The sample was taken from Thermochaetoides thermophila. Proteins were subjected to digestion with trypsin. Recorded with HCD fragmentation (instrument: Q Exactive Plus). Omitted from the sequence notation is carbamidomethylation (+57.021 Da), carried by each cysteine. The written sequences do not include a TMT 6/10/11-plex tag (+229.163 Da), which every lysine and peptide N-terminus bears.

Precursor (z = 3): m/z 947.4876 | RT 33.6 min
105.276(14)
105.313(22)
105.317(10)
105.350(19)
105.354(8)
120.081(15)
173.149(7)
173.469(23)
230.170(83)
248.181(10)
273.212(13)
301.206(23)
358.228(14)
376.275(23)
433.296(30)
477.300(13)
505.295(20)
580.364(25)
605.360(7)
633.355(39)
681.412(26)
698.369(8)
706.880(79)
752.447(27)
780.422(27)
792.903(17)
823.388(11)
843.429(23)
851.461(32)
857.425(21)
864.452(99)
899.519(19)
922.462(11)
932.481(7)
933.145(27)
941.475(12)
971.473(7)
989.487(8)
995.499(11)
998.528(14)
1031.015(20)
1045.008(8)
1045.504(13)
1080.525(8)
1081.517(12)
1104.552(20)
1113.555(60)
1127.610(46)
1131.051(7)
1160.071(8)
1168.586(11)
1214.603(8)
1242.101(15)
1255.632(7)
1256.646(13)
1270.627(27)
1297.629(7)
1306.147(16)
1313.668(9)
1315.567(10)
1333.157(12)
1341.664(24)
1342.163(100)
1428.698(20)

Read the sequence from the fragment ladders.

In neutral form, the 3+ precursor at m/z 947.4876 has a mass of 2839.441 Da.

For the y series, read from the C-terminus and start from water plus a proton (19.018):
y1 376.275: +357.257 = K(+229.16)
y2 433.296: +57.021 = G
y3 580.364: +147.068 = F
y4 681.412: +101.048 = T
y5 752.447: +71.035 = A
y6 899.519: +147.072 = F
y8 1127.610: +228.091 = a gap, perhaps M + P, or N + N
y9 1256.646: +129.036 = E
Last y -> MH+ (whole peptide): 1583.80 = an unread stretch

Reading the b ions from the N-terminus, with a proton (1.007) as the start:
b1 301.206: +300.199 = A with the terminal +229.16
b2 358.228: +57.022 = G
b3 505.295: +147.067 = F
b4 633.355: +128.060 = Q
b5 780.422: +147.067 = F
b6 851.461: +71.039 = A
b7 998.528: +147.067 = F
b8 1113.555: +115.027 = D
b9 1214.603: +101.048 = T
b10 1313.668: +99.065 = V
b11 1428.698: +115.030 = D

Joining the ladders at b 1428.698 and y 1256.646: 156.11 = R

These singly charged ions give only part of the sequence: AGFQFAFDTVDRE<228.091>FATFGK.

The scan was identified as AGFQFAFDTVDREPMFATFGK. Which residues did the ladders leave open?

- PM: calculated 228.093, observed 228.091
Calculated mass 2839.441 Da; observed 2839.441 Da.

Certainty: high
Matched peaks:
ion	m/z
y1 +K	376.275
y2 +G	433.296
y3 +F	580.364
y4 +T	681.412
y5 +A	752.447
y6 +F	899.519
y8 +PM	1127.610
y9 +E	1256.646
y10 2+ +R	706.880
y13 2+ +TVD	864.452
y15 2+ +FD	995.499
y16 2+ +A	1031.015
y17 2+ +F	1104.552
y18 2+ +Q	1168.586
y20 2+ +GF	1270.627
b1 +A	301.206
b2 +G	358.228
b3 +F	505.295
b4 +Q	633.355
b5 +F	780.422
b6 +A	851.461
b7 +F	998.528
b8 +D	1113.555
b9 +T	1214.603
b10 +V	1313.668
b11 +D	1428.698
b12 2+ +R	792.903
b13 2+ +E	857.425
b15 2+ +PM	971.473
b16 2+ +F	1045.008
b17 2+ +A	1080.525
b18 2+ +T	1131.051
y10-NH3 2+	698.369
y18-NH3 2+	1160.071
a1	273.212
a3	477.300
a4	605.360
parent-H2O 3+	941.475
imm. F	120.081
intact tag	230.170
b16 2+ iso1	1045.504